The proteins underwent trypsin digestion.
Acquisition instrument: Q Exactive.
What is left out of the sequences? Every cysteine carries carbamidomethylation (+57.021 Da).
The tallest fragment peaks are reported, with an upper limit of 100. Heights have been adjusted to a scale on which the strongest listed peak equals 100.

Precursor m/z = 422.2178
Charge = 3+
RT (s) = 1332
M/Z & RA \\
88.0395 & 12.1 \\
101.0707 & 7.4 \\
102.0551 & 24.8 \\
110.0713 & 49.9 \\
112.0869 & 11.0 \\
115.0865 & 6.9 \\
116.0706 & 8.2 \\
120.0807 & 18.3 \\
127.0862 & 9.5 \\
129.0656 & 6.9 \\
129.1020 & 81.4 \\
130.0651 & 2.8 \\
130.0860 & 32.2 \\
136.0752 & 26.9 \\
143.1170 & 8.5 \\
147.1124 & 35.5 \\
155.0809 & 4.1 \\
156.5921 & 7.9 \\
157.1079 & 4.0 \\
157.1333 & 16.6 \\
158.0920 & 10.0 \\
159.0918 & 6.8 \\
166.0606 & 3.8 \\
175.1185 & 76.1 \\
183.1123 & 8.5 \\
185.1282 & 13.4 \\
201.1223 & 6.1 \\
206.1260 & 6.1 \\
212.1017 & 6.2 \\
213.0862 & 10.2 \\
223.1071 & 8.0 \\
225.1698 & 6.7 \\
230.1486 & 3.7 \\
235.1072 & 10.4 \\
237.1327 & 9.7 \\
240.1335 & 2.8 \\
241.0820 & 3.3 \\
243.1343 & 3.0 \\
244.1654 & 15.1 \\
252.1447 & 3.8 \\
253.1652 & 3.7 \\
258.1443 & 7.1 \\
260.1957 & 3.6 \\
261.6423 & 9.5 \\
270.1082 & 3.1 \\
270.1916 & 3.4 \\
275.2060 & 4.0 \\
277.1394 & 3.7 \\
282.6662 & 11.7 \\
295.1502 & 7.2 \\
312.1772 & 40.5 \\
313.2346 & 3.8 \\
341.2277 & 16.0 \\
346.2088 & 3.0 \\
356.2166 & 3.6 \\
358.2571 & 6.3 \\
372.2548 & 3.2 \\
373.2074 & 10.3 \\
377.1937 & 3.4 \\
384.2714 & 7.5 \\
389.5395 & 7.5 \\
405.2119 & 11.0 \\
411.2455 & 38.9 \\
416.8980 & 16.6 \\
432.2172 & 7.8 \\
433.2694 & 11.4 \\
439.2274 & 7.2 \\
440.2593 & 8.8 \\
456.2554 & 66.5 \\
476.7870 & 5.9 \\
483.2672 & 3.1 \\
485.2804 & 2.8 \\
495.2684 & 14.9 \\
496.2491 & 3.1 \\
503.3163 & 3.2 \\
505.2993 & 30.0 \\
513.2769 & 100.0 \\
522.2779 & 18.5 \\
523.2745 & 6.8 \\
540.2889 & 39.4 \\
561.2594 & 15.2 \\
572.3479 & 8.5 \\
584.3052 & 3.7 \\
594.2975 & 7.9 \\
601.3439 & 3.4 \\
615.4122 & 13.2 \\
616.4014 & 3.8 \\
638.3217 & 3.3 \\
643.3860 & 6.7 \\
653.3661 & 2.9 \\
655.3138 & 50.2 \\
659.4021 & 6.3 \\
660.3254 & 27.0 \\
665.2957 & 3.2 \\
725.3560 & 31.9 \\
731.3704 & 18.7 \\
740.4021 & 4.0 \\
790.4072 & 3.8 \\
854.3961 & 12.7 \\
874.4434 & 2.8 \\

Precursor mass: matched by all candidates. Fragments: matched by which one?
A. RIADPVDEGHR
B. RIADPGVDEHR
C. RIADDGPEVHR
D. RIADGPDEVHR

D, peptide RIADGPDEVHR. Count of matched b and y ions: 6 for A, 7 for B, 11 for C and 13 for D.

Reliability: 0.99
Peak assignments:
175.1185 → y1
312.1772 → y2
156.5921 → y2 2+
411.2455 → y3
206.1260 → y3 2+
540.2889 → y4
655.3138 → y5
270.1916 → b2
341.2277 → b3
456.2554 → b4
513.2769 → b5
725.3560 → b7
854.3961 → b8
157.1079 → y1-H2O
158.0920 → y1-NH3
295.1502 → y2-NH3
522.2779 → y4-H2O
261.6423 → y4-H2O 2+
253.1652 → b2-NH3
127.0862 → b2-NH3 2+
439.2274 → b4-NH3
495.2684 → b5-H2O
496.2491 → b5-NH3
313.2346 → a3
485.2804 → a5
155.0809 → internal-GP
157.1333 → internal-IA-CO
185.1282 → internal-IA
213.0862 → internal-PD
237.1327 → internal-VH
270.1082 → internal-DGP
88.0395 → imm(D)
102.0551 → imm(E)
110.0713 → imm(H)
112.0869 → imm(R-NH3)